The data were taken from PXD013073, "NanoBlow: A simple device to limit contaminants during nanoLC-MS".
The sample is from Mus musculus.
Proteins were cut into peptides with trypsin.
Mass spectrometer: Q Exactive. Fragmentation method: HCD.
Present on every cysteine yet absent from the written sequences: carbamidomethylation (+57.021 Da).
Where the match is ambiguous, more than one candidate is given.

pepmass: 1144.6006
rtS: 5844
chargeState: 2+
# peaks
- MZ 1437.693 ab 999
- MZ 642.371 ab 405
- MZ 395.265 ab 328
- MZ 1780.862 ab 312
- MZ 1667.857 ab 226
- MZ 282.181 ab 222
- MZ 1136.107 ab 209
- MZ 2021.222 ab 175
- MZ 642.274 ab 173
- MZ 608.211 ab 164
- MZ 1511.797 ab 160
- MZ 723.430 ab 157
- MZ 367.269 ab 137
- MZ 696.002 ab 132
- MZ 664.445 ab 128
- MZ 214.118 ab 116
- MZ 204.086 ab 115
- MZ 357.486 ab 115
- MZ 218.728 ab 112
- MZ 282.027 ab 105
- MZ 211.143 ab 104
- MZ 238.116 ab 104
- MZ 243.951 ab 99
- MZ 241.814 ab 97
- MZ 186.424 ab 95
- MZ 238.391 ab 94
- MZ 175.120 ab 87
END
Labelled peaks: 175.12 y1 | 1437.69 y12 | 1780.86 y15 | 211.14 b2 | 282.18 b3 | 395.27 b4 | 723.43 b7 | 367.27 a4 | 1136.11 precursor-NH3++
Candidates:
  IPALLNTQPMLQLEYTATDR (0.90)
Mods: none; Molecular formula: C101H166N26O32S; Error: -0.7 ppm; Explained intensity: 49%; Bond coverage: 7 of 19; Protein match: Fatty acid synthase (Fasn, P19096); Position in protein: 1251-1270; Taxon: Mus musculus; Neutral mass: 2287.187 Da; Order not fixed by the main ion series: I1-P2, N6-T7, P9-D19